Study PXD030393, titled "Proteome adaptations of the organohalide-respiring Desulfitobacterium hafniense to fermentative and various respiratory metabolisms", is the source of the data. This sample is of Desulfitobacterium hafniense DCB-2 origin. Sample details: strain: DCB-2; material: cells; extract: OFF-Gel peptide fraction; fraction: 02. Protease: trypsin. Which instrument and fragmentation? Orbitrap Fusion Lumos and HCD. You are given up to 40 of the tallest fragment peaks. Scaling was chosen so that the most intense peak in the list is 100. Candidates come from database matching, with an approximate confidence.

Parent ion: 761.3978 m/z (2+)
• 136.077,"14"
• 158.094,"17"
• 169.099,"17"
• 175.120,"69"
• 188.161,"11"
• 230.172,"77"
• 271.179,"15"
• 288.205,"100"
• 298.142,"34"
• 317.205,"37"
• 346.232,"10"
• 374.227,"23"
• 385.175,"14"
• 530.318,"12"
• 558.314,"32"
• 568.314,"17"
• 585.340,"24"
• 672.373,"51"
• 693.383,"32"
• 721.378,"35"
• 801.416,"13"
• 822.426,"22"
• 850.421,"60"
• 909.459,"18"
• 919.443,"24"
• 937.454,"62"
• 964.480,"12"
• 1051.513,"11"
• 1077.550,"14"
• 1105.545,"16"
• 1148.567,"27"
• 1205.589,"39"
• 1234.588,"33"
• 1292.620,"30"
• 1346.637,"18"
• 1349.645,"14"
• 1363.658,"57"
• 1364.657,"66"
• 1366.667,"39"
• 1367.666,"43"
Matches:
  (tmt)-SGPSYESPAEIR - 0.99
Modifications: a TMT 6/10/11-plex tag on the N-terminus
Formula: C63[13C]4H105N16[15N]O23
Error: +9.0 ppm
Explained intensity: 78%
Bond coverage: 10 of 11
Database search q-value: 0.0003
From protein: Purine nucleoside phosphorylase (Dhaf_3448, B8FPN4)
Neutral mass: 1520.781 Da
Annotation: {"288.205": "y2", "230.172": "tag ion", "175.120": "y1", "937.454": "b7", "850.421": "b6", "672.373": "y6", "1205.589": "y11", "317.205": "b1", "721.378": "b5", "298.142": "PAE internal", "1234.588": "b10", "558.314": "b4", "693.383": "a5", "1148.567": "y10", "919.443": "b7-H2O", "585.340": "y5", "374.227": "b2", "822.426": "a6", "909.459": "a7", "169.099": "PA internal", "158.094": "y1-NH3", "568.314": "y5-NH3", "1105.545": "b9", "271.179": "y2-NH3", "136.077": "Y immonium", "385.175": "ESPA internal", "1077.550": "a9", "801.416": "y7", "964.480": "y8", "530.318": "a4", "1051.513": "y9", "346.232": "a2"}